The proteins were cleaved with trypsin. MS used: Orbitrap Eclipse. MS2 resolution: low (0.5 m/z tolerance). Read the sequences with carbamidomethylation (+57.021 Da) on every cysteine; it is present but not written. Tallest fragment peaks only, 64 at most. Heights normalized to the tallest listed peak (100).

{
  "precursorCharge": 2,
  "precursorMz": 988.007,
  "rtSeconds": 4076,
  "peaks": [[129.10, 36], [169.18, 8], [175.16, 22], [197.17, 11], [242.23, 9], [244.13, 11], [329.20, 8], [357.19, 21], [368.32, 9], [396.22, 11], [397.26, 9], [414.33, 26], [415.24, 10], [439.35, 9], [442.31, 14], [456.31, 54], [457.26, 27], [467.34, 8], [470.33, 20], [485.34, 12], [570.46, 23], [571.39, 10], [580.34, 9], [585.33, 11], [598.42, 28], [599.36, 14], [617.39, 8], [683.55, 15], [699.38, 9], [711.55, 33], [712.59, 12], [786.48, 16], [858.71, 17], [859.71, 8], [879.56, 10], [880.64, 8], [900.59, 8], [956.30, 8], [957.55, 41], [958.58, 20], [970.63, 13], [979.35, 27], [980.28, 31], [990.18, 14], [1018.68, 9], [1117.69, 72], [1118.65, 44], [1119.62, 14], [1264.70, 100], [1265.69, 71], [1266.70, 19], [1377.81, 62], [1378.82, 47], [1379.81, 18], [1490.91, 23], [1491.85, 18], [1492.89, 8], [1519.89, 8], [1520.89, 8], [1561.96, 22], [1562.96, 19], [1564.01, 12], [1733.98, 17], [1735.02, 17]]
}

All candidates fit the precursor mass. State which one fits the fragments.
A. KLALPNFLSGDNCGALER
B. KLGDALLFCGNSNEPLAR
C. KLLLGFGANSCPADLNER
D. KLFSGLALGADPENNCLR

B.

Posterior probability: 0.99
Fragment annotation:
  1264.70 y11
  1117.69 y10
  1265.69 y11 M+1
  1377.81 y12
  456.31 y4
  1378.82 y12 M+1
  1118.65 y10 M+1
  957.55 y9
  711.55 b7
  598.42 b6
  979.35 p-H2O^2
  414.33 b4
  1490.91 y13
  570.46 a6
  1561.96 y14
  175.16 y1
  958.58 y9 M+1
  1562.96 y14 M+1
  1491.85 y13 M+1
  858.71 b8
  1735.02 y16 M+1
  1733.98 y16
  786.48 y7
  683.55 a7
  599.36 b6 M+1
  485.34 b5
  712.59 b7 M+1
  585.33 y5
  396.22 b4-H2O
  415.24 b4 M+1
  439.35 y4-NH3
  699.38 y6
  580.34 b6-H2O
  242.23 b2
  1018.68 b9
  859.71 b8 M+1
  900.59 y8
  1520.89 b14 M+1
  467.34 b5-H2O
  1519.89 b14